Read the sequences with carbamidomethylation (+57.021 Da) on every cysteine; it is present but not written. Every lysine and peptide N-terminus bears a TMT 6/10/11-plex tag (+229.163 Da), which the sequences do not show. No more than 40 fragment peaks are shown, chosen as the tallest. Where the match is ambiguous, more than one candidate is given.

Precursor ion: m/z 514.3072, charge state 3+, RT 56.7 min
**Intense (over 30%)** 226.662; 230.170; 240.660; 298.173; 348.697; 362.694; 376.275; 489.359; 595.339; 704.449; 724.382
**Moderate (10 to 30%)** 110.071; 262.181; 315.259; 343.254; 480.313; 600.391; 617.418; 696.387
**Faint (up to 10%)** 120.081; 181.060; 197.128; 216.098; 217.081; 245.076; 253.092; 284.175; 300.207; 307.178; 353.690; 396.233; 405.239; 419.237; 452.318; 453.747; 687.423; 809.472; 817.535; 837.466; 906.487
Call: LHDEISQLK
Probability: 99%
Also possible: none
Chemical formula: C63[13C]8H119N15[15N]2O20
Theoretical neutral mass: 1539.9026 Da
Matched intensity: 85%
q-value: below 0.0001
Organism: Drosophila melanogaster
Precursor neutral mass: 1539.900 Da
Residues the ladder does not order: none
Labelled peaks:
y1 376.275
y2 489.359
y3 617.418
y4 704.449
y5 817.535
b1 343.254
b2 480.313
b2(2+) 240.660
b3 595.339
b3(2+) 298.173
b4 724.382
b4(2+) 362.694
b5 837.466
b5(2+) 419.237
y3-NH3 600.391
y4-NH3 687.423
b4-H2O(2+) 353.690
b6-H2O 906.487
b6-H2O(2+) 453.747
a1 315.259
a2 452.318
a4 696.387
a5 809.472
SQ internal 216.098
DE-CO internal 217.081
DE internal 245.076
HD internal 253.092
H immonium 110.071
intact tag 230.170

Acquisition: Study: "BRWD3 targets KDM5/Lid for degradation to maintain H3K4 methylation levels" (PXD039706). The sample comes from Drosophila melanogaster. 18-24 h embryos lysed in NP40 buffer; anti-HA magnetic bead IP; methanol/chloroform precipitation, trypsin digestion, TMT10plex labelling, pooled; MudPIT (C18/SCX) nanoLC-MS/MS with data-dependent HCD on Orbitrap. Sample details: material: embryos; time: 18-24 h after egg laying; extract: anti-HA immunoprecipitation; mixed conditions: BRWD3-HA IP and Oregon-R control IP, 3 replicates each. The peptides result from digestion with trypsin. Which instrument and fragmentation? Orbitrap Fusion and HCD.